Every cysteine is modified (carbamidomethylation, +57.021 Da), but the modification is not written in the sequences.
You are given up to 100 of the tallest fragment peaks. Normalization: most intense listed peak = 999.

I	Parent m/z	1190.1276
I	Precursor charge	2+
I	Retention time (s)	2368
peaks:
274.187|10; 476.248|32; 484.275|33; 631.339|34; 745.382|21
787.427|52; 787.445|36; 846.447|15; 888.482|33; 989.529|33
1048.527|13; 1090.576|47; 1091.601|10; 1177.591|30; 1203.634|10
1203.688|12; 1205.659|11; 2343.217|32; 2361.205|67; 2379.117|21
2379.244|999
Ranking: {"TPITAFNTTTGAITTTPTISDVR": 0.99}
PTMs: none
Monoisotopic mass: 2378.2329 Da
Error: +3.2 ppm
From protein: TonB-dependent outer membrane receptor ChvT (chvT, A0A0H3CCA6)
Species: Caulobacter vibrioides
Precursor neutral mass: 2378.241 Da
Order not fixed by the main ion series: T1-A5, G11-A12, P17-I19, S20-D21, V22-R23
Annotated peaks: 274.187 [y2] | 476.248 [y4] | 484.275 [b5] | 631.339 [b6] | 745.382 [b7] | 787.427 [y7] | 846.447 [b8] | 888.482 [y8] | 989.529 [y9] | 1048.527 [b10] | 1090.576 [y10] | 1203.634 [y11] | 2379.244 [p]

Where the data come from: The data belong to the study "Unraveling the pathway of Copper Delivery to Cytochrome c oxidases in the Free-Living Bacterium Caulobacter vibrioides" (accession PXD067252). Sample species: Caulobacter vibrioides NA1000. Experimental condition: strain: NA1000; material: whole cells. Proteolysis: trypsin. For these measurements the instrument was timsTOF Pro.